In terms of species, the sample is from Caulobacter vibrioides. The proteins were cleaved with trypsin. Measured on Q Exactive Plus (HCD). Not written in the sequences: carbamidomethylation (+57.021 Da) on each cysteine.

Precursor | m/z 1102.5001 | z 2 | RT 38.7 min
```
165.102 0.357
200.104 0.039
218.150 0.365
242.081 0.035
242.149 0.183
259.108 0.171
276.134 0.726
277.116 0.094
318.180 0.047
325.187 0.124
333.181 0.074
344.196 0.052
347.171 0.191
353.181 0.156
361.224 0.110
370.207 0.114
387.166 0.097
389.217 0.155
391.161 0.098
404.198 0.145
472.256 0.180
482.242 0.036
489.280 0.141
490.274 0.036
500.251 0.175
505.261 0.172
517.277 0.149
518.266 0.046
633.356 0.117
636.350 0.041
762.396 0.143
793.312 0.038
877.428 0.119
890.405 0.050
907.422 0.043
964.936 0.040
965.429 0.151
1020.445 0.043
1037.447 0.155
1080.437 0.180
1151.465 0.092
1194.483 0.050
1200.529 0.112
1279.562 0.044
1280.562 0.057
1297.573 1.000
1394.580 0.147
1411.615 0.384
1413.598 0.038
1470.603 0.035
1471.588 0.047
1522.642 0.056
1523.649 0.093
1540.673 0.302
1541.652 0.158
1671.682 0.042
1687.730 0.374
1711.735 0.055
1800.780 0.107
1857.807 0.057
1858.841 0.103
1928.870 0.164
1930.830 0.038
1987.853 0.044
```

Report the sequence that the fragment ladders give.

Precursor m/z 1102.5001 at 2+ works out to 2202.986 Da neutral mass.

y ions: C-terminus first, starting mass water plus a proton (19.018):
y2 218.150: +199.132 = possibly A + K (order not shown)
y3 333.181: +115.031 = D
y5 505.261: +172.080 = possibly A + T (order not shown)
y6 633.356: +128.095 = K
y7 762.396: +129.040 = E
y8 877.428: +115.032 = D
y9 1037.447: +160.019 = C(+57.02)
y10 1200.529: +163.082 = Y
y11 1297.573: +97.044 = P
y12 1411.615: +114.042 = N
y13 1540.673: +129.058 = E
y14 1687.730: +147.057 = F
y 1928.870: +241.140 = possibly L/I + Q (order not shown)
From the last y ion to the whole peptide (MH+): 275.12 = possibly F + Q, or K + M(+15.99) (order not shown)

Here is the b series, read from the N-terminus and starting from a proton (1.007):
b2 276.134: +275.127 = possibly F + Q, or K + M(+15.99) (order not shown)
b3 347.171: +71.037 = A
b4 404.198: +57.027 = G
b5 517.277: +113.079 = L/I
b 907.422: +390.145 = unidentified residues
b 1800.780: +893.358 = unidentified residues

From b 1800.780, y 505.261 and the neutral mass: 101.04 = T
From b 1800.780, y 333.181 and the neutral mass: 71.04 = A

What the steps support is (275.127 Da)AGLFENPYCDEKTAD(199.132 Da); they leave the rest open. Mass does not tell L from I, so L stands for either.

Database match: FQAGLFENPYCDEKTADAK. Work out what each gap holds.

Gap 275.127 -> FQ (275.127)
Gap 199.132 -> AK (199.132)
Its calculated mass is 2202.989 Da, and the precursor gives 2202.986.

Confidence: 0.99
Peak assignments:
y11 1297.573
b2 276.134
y12 1411.615
y14 1687.730
y2 218.150
y13 1540.673
b3 347.171
internal AGL 242.149
b5-NH3 500.251
y5 505.261
b2-NH3 259.108
y17 1928.870
internal AGLF 389.217
y9 1037.447
b5 517.277
y12-NH3 1394.580
b4 404.198
y7 762.396
a5 489.280
y8 877.428
y6 633.356
internal QAGL 370.207
y10 1200.529
b15 1800.780
internal FEN 391.161
b4-NH3 387.166
internal FE 277.116
y13-NH3 1523.649
y3 333.181
y16 1857.807
y11-NH3 1280.562
y13-H2O 1522.642
b8-NH3 890.405
internal GLF 318.180
y11-H2O 1279.562
y9-NH3 1020.445
b8 907.422
y17(2+) 964.936
internal QA 200.104